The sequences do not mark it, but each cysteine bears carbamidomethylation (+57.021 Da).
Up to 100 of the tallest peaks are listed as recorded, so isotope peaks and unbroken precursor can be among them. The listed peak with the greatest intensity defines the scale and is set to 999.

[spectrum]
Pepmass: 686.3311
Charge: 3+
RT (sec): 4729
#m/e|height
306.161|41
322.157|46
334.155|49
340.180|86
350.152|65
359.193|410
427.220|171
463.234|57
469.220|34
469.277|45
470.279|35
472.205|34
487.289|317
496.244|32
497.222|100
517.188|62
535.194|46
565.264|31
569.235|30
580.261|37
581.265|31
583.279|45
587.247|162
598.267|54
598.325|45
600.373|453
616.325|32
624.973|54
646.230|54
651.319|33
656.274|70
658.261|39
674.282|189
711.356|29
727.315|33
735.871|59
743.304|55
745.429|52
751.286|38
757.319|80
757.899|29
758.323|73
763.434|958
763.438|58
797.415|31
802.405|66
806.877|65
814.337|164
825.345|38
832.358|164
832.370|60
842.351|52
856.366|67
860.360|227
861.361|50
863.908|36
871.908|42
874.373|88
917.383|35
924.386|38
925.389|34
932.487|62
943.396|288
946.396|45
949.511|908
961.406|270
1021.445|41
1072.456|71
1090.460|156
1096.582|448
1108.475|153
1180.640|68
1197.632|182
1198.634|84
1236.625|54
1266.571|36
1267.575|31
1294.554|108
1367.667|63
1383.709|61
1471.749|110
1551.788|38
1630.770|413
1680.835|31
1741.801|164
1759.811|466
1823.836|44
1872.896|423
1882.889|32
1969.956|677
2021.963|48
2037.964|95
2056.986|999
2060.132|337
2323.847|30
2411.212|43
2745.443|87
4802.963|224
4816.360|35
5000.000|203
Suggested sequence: SPLECSWTFWYLKPDK - 99%
Molecular formula: C98H137N21O26S | Theoretical neutral mass: 2055.9764 Da | Neutral mass: 2055.971 Da | Stretches of unproven order: P14-K16
Peak identities: 306.161 [FW-CO internal], 322.157 [WY-CO internal], 334.155 [FW internal], 350.152 [WY internal], 359.193 [y3], 427.220 [b4], 463.234 [WYL internal], 469.277 [y4-H2O], 487.289 [y4], 497.222 [FWY internal], 535.194 [CSWT internal], 569.235 [b5-H2O], 587.247 [b5], 598.267 [TFWY internal], 600.373 [y5], 624.973 [y14³⁺], 656.274 [b6-H2O], 674.282 [b6], 735.871 [y11²⁺], 745.429 [y6-H2O], 763.434 [y6], 806.877 [y12-H2O²⁺], 832.370 [a7], 842.351 [b7-H2O], 860.360 [b7], 861.361 [b7 iso1], 932.487 [y7-NH3], 943.396 [b8-H2O], 949.511 [y7], 961.406 [b8], 1090.460 [b9-H2O], 1096.582 [y8], 1108.475 [b9], 1197.632 [y9], 1198.634 [y9 iso1], 1294.554 [b10], 1383.709 [y10], 1630.770 [y12], 1741.801 [y13-H2O], 1759.811 [y13], 1872.896 [y14], 1969.956 [y15], 2056.986 [prec]

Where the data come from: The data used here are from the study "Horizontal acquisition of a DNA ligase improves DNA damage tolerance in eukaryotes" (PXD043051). Organism of origin: Adineta vaga. The sample: material: whole animal soluble protein extract. enzyme=trypsin. Tandem mass spectra were obtained on timsTOF Pro.